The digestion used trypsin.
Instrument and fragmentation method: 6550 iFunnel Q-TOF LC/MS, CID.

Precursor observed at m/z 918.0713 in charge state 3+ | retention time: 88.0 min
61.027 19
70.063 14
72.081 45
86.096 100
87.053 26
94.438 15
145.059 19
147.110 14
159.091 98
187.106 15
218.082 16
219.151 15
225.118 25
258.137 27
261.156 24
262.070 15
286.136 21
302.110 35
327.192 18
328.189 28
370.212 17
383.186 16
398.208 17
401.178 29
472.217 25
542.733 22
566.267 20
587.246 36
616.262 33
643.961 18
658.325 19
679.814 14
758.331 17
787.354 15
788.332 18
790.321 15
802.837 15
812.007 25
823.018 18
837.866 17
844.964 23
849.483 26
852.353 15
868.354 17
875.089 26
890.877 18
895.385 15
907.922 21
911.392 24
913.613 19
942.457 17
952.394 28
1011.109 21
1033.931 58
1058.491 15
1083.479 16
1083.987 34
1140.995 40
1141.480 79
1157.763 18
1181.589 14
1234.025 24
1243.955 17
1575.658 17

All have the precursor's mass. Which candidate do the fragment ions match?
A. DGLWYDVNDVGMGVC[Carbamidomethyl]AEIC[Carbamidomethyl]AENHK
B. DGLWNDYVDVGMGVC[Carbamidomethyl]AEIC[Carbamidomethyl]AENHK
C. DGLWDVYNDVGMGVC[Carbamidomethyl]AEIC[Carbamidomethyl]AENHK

Best fit: C
A count of matched b and y ions gives 13 for A, 13 for B and 16 for C.

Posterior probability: 99%
Fragment matches: 72.08 -> imm(V), 86.10 -> imm(L/I), 87.05 -> imm(N), 145.06 -> a2, 147.11 -> y1, 159.09 -> imm(W), 286.14 -> b3, 302.11 -> internal WD, 398.21 -> y3, 401.18 -> internal WDV, 472.22 -> b4, 587.25 -> b5, 616.26 -> y10^2, 758.33 -> y6, 788.33 -> y14^2, 823.02 -> y21^3, 837.87 -> y15^2, 895.39 -> y16^2, 952.39 -> y17^2, 1033.93 -> y18^2, 1083.48 -> y19^2, 1083.99 -> y19^2 M+1, 1141.00 -> y20^2, 1234.03 -> y21^2, 1575.66 -> y14